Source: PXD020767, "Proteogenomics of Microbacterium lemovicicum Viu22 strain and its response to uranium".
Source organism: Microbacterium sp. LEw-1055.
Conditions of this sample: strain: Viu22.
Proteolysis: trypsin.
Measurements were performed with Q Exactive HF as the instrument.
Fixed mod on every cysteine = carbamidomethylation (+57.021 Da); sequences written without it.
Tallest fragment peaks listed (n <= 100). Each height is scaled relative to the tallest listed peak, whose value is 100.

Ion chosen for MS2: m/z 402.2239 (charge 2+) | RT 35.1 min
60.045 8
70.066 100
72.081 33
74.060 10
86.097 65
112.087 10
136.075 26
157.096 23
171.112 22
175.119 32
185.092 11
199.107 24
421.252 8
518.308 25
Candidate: TPSPVFR
Assignment confidence: 0.98
Modified residues: none | Error: -0.6 ppm | Bond coverage: 4 of 6 | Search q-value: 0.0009 | Order taken from the database: T1-P2, V5-F6
Peak labels:
| m/z | ion |
|---|---|
| 175.119 | y1+ |
| 421.252 | y3+ |
| 518.308 | y4+ |
| 199.107 | b2+ |
| 74.060 | a1+ |
| 171.112 | a2+ |
| 157.096 | internal PS-CO |
| 185.092 | internal PS |
| 60.045 | Imm-S |
| 70.066 | Imm-P |
| 72.081 | Imm-V |
| 112.087 | Imm-R-NH3 |